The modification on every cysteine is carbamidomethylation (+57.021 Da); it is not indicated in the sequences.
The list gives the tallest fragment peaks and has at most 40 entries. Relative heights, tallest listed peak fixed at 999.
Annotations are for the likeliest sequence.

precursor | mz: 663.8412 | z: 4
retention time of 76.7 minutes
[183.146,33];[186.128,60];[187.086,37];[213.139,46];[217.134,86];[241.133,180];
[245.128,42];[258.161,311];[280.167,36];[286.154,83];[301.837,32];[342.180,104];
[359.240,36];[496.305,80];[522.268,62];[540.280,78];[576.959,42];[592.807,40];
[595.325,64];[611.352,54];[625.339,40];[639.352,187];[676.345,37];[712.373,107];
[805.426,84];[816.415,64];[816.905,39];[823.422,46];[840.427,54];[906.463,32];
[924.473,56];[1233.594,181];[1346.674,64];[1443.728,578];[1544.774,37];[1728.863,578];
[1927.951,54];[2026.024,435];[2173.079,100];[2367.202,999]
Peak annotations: -
Interpretation: unidentified

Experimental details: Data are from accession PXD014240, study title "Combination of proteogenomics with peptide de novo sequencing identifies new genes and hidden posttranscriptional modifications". The sample originates from Sordaria macrospora. The sample: strain: R19027 (wild type); genotype: wild type; genome: PRJNA391581; material: mycelium; time: 7 days; medium: BMM liquid medium; method: trypsin digestion, pH 8. The sample was digested using trypsin.